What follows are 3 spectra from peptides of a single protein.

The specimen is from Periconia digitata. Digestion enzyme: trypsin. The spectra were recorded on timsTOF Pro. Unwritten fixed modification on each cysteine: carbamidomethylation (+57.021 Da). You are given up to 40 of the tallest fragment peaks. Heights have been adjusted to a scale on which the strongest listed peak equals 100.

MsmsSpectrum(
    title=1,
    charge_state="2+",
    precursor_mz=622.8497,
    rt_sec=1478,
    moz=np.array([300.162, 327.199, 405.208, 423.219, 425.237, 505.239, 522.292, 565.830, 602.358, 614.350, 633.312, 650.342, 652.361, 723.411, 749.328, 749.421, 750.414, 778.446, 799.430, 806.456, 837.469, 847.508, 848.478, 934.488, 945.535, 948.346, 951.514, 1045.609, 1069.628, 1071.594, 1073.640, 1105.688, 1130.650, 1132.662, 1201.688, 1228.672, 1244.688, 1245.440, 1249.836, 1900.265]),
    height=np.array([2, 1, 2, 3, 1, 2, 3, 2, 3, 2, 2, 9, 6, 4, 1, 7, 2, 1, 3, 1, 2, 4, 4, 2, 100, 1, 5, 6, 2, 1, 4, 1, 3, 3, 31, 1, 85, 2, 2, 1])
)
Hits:
#1 (+43.01)-AGKPVVQVEFK, 0.90
Annotated peaks: 300.162 b3, 327.199 int VVQ, 405.208 y3-H2O, 423.219 y3, 522.292 y4, 565.830 y10²⁺, 614.350 prec-NH3²⁺, 633.312 y5-NH3, 650.342 y5, 652.361 int PVVQVE, 723.411 b7, 749.421 y6, 848.478 y7, 934.488 b9-NH3, 945.535 y8, 951.514 b9, 1073.640 y9, 1130.650 y10, 1244.688 prec

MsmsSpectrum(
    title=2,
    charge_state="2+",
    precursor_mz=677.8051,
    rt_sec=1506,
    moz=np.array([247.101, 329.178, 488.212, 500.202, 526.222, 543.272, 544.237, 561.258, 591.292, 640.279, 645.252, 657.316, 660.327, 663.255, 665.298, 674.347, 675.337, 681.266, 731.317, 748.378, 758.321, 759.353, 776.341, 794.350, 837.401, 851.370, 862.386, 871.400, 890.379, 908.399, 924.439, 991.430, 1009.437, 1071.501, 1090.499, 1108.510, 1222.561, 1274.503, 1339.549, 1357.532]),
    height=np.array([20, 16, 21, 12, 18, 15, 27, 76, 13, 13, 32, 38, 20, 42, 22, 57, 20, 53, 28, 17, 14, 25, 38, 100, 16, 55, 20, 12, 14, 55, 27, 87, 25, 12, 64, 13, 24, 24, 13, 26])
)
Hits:
#1 ETAESYLGGTVNN, 0.99
Annotated peaks: 247.101 y2, 329.178 int LGGT, 500.202 b5-H2O, 544.237 y6-NH3, 561.258 y6, 657.316 y7-NH3, 663.255 b6-H2O, 674.347 y7, 681.266 b6, 776.341 b7-H2O, 794.350 b7, 837.401 y8, 851.370 b8, 890.379 b9-H2O, 908.399 b9, 924.439 y9, 991.430 b10-H2O, 1009.437 b10, 1090.499 b11-H2O, 1108.510 b11, 1222.561 b12

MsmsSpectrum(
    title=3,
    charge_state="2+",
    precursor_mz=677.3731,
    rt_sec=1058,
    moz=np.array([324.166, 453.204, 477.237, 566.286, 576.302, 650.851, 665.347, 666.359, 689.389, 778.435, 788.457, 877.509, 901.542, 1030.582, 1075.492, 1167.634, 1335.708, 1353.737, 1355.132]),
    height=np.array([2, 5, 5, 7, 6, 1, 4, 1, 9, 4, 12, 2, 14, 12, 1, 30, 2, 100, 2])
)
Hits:
#1 SVHEIVLVGGSTR, 0.99
Annotated peaks: 324.166 b3, 453.204 b4, 477.237 y5, 566.286 b5, 576.302 y6, 665.347 b6, 689.389 y7, 778.435 b7, 788.457 y8, 877.509 b8, 901.542 y9, 1030.582 y10, 1167.634 y11, 1353.737 prec

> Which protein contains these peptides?
Heat shock protein 70 (PDIGIT_LOCUS3499, A0A9W4XRU6).

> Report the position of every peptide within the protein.
AGKPVVQVEFK (96-106), ETAESYLGGTVNN (127-139), SVHEIVLVGGSTR (328-340).

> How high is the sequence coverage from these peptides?
Together they cover 37 out of 651 residues (6%).